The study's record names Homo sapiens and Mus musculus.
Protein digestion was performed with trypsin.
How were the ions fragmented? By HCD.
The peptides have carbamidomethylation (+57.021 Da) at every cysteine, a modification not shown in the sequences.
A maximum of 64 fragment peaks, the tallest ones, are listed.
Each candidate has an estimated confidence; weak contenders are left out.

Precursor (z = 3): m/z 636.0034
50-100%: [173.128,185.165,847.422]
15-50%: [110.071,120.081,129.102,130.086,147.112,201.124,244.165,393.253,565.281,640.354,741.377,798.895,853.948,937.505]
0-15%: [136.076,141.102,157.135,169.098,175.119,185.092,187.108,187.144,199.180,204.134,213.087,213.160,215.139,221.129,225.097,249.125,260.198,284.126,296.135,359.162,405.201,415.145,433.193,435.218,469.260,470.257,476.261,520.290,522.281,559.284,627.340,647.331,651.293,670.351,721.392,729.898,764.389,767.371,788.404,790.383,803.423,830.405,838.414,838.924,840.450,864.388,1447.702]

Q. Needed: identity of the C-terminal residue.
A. Lysine, i.e. K.

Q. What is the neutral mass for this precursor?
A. In daltons, 1904.988, from (m/z − 1.00728) × 3.

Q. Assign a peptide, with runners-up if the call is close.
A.
1) LVPDSDVRFLLSESGSGK	secure, 99%

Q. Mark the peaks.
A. y1 147.11; y2 204.13; y5 435.22; y7 651.29; y12++ 640.35; y14++ 741.38; y15++ 798.90; y16++ 847.42; y16+++ 565.28; b2 213.16; y1-H2O 129.10; y1-NH3 130.09; y2-NH3 187.11; y15-NH3++ 790.38; y16-H2O++ 838.41; a2 185.17; int LS-CO 173.13; int PD-CO 185.09; int LS 201.12; int PD 213.09; int PDSD 415.15; immonium F 120.08